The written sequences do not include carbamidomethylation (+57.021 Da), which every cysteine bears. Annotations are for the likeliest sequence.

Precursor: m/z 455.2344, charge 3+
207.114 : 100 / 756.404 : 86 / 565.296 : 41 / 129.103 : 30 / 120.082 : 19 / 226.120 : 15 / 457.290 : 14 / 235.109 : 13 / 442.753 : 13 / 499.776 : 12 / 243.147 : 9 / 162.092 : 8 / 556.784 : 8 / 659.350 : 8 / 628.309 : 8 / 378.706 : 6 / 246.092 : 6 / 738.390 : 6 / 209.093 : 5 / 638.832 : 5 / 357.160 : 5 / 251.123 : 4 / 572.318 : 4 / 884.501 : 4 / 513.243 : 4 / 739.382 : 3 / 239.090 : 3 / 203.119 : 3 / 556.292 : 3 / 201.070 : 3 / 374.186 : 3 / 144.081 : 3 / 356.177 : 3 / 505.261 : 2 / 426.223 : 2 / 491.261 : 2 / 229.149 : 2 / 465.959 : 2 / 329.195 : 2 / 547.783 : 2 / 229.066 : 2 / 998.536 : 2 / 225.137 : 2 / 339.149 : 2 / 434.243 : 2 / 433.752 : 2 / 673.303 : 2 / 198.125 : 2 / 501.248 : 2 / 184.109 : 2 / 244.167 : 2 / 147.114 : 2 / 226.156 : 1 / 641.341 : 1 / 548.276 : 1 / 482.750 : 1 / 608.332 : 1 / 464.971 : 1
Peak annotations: y1+ +K = 147.114, y2+ +P = 244.167, y4+ +GR = 457.290, y4++ = 229.149, y5+ +D = 572.318, y6+ +S = 659.350, y7+ +P = 756.404, y7++ = 378.706, y8+ +K = 884.501, y8++ = 442.753, y9+ +N = 998.536, y9++ = 499.776, y10++ +M = 565.296, y11++ +F = 638.832, y11+++ = 426.223, b2+ +SF = 235.109, y1-H2O+ = 129.103, y2-H2O+ = 226.156, y6-H2O+ = 641.341, y7-H2O+ = 738.390, y7-NH3+ = 739.382, y8-H2O++ = 433.752, y8-NH3++ = 434.243, y9-NH3++ = 491.261, y10-H2O++ = 556.292, y10-NH3++ = 556.784, a2+ = 207.114, int NK = 243.147, int MN = 246.092, int MNK = 374.186, int PSDGR = 513.243, imm. F = 120.082
Candidate: SFMNKPSDGRPK
Reliability: 99%
Modified residues: none
Formula: C58H94N18O18S
Monoisotopic mass: 1362.6714 Da
Precursor error: +7.3 ppm
Share of listed intensity explained: 83%
Protein match: NADH dehydrogenase [ubiquinone] flavoprotein 1, mitochondrial (NDUFV1, P49821)
Position in protein: 100-111
Observed mass: 1362.681 Da
Order taken from the database: G9-R10

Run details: Species sampled: Homo sapiens. Fragmentation was carried out by HCD.